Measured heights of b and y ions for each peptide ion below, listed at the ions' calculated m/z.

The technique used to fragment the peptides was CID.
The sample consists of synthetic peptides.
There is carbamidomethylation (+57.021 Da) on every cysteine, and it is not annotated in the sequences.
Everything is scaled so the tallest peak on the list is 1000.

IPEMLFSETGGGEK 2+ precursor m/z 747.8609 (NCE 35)
1381.630; 40 "y13"
1348.609; 20 "b13"
1284.578; 130 "y12"
1155.535; 180 "y11"
1024.495; 240 "y10"
947.454; 30 "b8"
911.411; 550 "y9"
818.412; 10 "b7"
764.342; 370 "y8"
731.380; 80 "b6"
691.319; 1000 "y13²⁺"
677.310; 90 "y7"
584.311; 90 "b5"
548.267; 120 "y6"
471.227; 150 "b4"
447.220; 50 "y5"
390.198; 20 "y4"
340.187; 50 "b3"

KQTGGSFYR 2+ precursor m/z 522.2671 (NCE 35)
915.432; 930 "y8"
869.415; 50 "b8"
787.373; 1000 "y7"
706.352; 10 "b7"
686.326; 310 "y6"
629.304; 70 "y5"
572.283; 50 "y4"
485.251; 100 "y3"
472.251; 50 "b5"
458.220; 110 "y8²⁺"
435.211; 20 "b8²⁺"
415.230; 30 "b4"
394.190; 20 "y7²⁺"
358.208; 30 "b3"
338.182; 60 "y2"
257.161; 80 "b2"
175.119; 30 "y1"

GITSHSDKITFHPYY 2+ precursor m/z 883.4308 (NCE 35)
1407.669; 20 "y11"
1324.664; 1000 "b12"
1270.610; 130 "y10"
1187.605; 230 "b11"
1183.578; 60 "y9"
1068.551; 120 "y8"
1040.537; 50 "b10"
940.456; 110 "y7"
939.489; 100 "b9"
854.920; 10 "y14²⁺"
827.372; 200 "y6"
826.405; 80 "b8"
798.378; 150 "y13²⁺"
792.894; 490 "b14²⁺"
747.854; 50 "y12²⁺"
726.325; 50 "y5"
711.362; 120 "b13²⁺"
704.338; 50 "y11²⁺"
698.310; 140 "b7"
662.836; 170 "b12²⁺"
583.283; 30 "b6"
579.256; 70 "y4"
496.251; 50 "b5"
442.197; 380 "y3"
345.145; 50 "y2"

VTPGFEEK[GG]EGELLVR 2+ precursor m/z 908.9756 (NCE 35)
1315.685; 10 "y10"
1186.643; 20 "y9"
1057.600; 20 "y8"
859.441; 20 "y14²⁺"
815.462; 20 "y7"
808.918; 1000 "y13²⁺"
686.420; 30 "y6"
500.355; 20 "y4"
387.271; 10 "y3"

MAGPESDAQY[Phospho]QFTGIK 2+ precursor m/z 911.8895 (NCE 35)
1676.666; 50 "b15"
1620.694; 20 "y14"
1563.582; 20 "b14"
1506.561; 30 "b13"
1466.620; 20 "y12"
1405.513; 50 "b12"
1337.577; 300 "y11"
1258.445; 60 "b11"
1250.545; 270 "y10"
1135.518; 420 "y9"
1130.386; 70 "b10"
1064.481; 160 "y8"
936.423; 290 "y7"
887.356; 110 "b9"
846.369; 150 "y15²⁺"
810.851; 1000 "y14²⁺"
759.298; 70 "b8"
733.814; 30 "y12²⁺"
693.393; 120 "y6"
688.261; 100 "b7"
669.292; 20 "y11²⁺"
573.234; 30 "b6"
568.263; 10 "y9²⁺"
565.334; 100 "y5"
486.202; 90 "b5"
418.266; 70 "y4"
317.218; 60 "y3"

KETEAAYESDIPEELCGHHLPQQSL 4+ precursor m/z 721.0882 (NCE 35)
1237.558; 30 "b11"
1126.518; 30 "y19²⁺"
1124.474; 60 "b10"
1044.986; 90 "y18²⁺"
1016.527; 20 "y9"
1009.447; 10 "b9"
980.465; 280 "y17²⁺"
961.920; 20 "b17²⁺"
936.949; 140 "y16²⁺"
922.415; 40 "b8"
918.417; 110 "y24³⁺"
917.417; 110 "b24³⁺"
888.406; 40 "b23³⁺"
879.436; 100 "y15²⁺"
845.720; 60 "b22³⁺"
822.894; 1000 "y14²⁺"
793.373; 70 "b7"
775.027; 20 "y20³⁺"
770.683; 10 "b20³⁺"
751.348; 80 "y19³⁺"
709.846; 10 "y12²⁺"
696.993; 20 "y18³⁺"
685.388; 30 "y6"
667.809; 20 "b12²⁺"
653.979; 60 "y17³⁺"
630.309; 160 "b6"
619.283; 100 "b11²⁺"
586.626; 20 "y15³⁺"
572.304; 10 "y5"
562.741; 80 "b10²⁺"
559.272; 30 "b5"
548.931; 210 "y14³⁺"
505.227; 40 "b9²⁺"
488.235; 10 "b4"
461.711; 50 "b8²⁺"
397.190; 20 "b7²⁺"

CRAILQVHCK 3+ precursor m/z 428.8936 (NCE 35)
841.471; 110 "b7"
784.413; 20 "y6"
742.403; 270 "b6"
671.329; 320 "y5"
614.344; 450 "b5"
569.784; 110 "b9²⁺"
543.271; 890 "y4"
501.260; 1000 "b4"
489.769; 230 "b8²⁺"
484.771; 20 "y8²⁺"
449.252; 40 "y7²⁺"
444.202; 660 "y3"
421.239; 140 "b7²⁺"
392.710; 250 "y6²⁺"
388.176; 100 "b3"
371.705; 250 "b6²⁺"
336.168; 100 "y5²⁺"
317.139; 70 "b2"
307.143; 490 "y2"
272.139; 210 "y4²⁺"
251.134; 30 "b4²⁺"
222.605; 110 "y3²⁺"
147.113; 50 "y1"

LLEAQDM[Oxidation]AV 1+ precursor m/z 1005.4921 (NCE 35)
892.408; 20 "y8"
888.413; 1000 "b8"
817.376; 360 "b7"
779.324; 230 "y7"
670.341; 250 "b6"
650.281; 330 "y6"
579.244; 150 "y5"
555.314; 160 "b5"
451.186; 70 "y4"
427.255; 90 "b4"
356.218; 30 "b3"
336.159; 20 "y3"

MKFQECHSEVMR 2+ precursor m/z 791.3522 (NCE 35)
1450.657; 10 "y11"
1407.585; 110 "b11"
1322.562; 290 "y10"
1276.545; 90 "b10"
1177.476; 120 "b9"
1175.493; 320 "y9"
1048.434; 210 "b8"
1047.435; 470 "y8"
961.402; 170 "b7"
918.392; 510 "y7"
824.343; 50 "b6"
758.361; 360 "y6"
725.832; 230 "y11²⁺"
704.296; 30 "b11²⁺"
664.312; 60 "b5"
661.784; 1000 "y10²⁺"
638.776; 20 "b10²⁺"
621.302; 300 "y5"
588.250; 30 "y9²⁺"
535.270; 40 "b4"
534.270; 90 "y4"
524.721; 10 "b8²⁺"
407.211; 110 "b3"
405.228; 180 "y3"
306.159; 60 "y2"
260.143; 50 "b2"

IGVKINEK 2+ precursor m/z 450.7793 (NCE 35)
787.467; 250 "y7"
754.446; 200 "b7"
730.446; 120 "y6"
631.377; 360 "y5"
625.403; 50 "b6"
511.360; 70 "b5"
503.282; 350 "y4"
398.276; 40 "b4"
394.237; 1000 "y7²⁺"
390.198; 110 "y3"
377.727; 10 "b7²⁺"
365.727; 290 "y6²⁺"
316.192; 50 "y5²⁺"
276.155; 30 "y2"
270.181; 40 "b3"
171.113; 80 "b2"
147.113; 70 "y1"

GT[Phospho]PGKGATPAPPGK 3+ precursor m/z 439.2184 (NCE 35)
750.318; 60 "b8"
566.330; 190 "y6"
539.306; 230 "y12²⁺"
508.234; 1000 "b11²⁺"
469.277; 10 "y5"
459.708; 30 "b10²⁺"
424.189; 70 "b9²⁺"
398.240; 90 "y4"
375.663; 50 "b8²⁺"
334.192; 30 "y7²⁺"
283.668; 280 "y6²⁺"
239.043; 40 "b2"

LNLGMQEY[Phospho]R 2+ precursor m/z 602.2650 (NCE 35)
1090.439; 20 "y8"
1029.411; 20 "b8"
976.396; 610 "y7"
863.312; 1000 "y6"
806.290; 250 "y5"
786.381; 70 "b7"
675.250; 110 "y4"
657.339; 150 "b6"
547.191; 270 "y3"
545.723; 220 "y8²⁺"
529.280; 140 "b5"
488.702; 740 "y7²⁺"
432.160; 140 "y6²⁺"
418.149; 230 "y2"
403.649; 20 "y5²⁺"
398.240; 50 "b4"
341.218; 160 "b3"
228.134; 320 "b2"
175.119; 10 "y1"